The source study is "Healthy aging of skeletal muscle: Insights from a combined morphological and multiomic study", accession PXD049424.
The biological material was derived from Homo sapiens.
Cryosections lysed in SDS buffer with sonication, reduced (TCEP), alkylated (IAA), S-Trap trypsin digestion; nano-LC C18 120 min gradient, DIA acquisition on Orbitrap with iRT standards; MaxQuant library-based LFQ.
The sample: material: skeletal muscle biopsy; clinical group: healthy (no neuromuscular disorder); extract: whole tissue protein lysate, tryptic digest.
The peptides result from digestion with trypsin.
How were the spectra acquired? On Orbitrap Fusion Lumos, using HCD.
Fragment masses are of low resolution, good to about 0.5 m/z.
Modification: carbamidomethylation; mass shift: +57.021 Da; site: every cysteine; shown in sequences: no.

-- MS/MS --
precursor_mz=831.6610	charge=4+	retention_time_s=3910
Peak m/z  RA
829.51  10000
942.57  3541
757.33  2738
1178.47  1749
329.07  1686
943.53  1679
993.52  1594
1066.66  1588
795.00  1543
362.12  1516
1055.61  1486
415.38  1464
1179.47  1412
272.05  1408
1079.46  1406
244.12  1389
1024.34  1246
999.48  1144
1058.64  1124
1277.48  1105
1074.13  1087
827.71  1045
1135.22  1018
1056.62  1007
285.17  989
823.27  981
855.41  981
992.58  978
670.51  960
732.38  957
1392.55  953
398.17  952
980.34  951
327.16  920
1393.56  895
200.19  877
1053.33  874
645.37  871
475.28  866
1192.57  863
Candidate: CQ(-nh3)GGNNAGHTVVVDGKEYDFHLLPSGIINTK
P(correct): 55%
Competing matches: CQGGN(-nh3)NAGHTVVVDGKEYDFHLLPSGIINTK [5%]; CQGGNN(-nh3)AGHTVVVDGKEYDFHLLPSGIINTK [5%]
Labelled peaks under the best match: a2 (244.12) | b2 (272.05) | b3 (329.07) | y3 (362.12) | y8²⁺ (415.38) | y4 (475.28) | y6 (645.37) | y12²⁺ (670.51) | y7 (732.38) | b21³⁺ (757.33) | b22³⁺ (795.00) | y8 (829.51) | y9 (942.57) | y9+i (943.53) | b10 (980.34) | y28³⁺ (999.48) | y18²⁺ (1024.34) | y10 (1055.61) | y10+i (1056.62) | b20²⁺ (1066.66) | b11 (1079.46) | b21²⁺ (1135.22) | b12 (1178.47) | b12+i (1179.47) | y11 (1192.57) | b13 (1277.48) | b14 (1392.55) | b14+i (1393.56)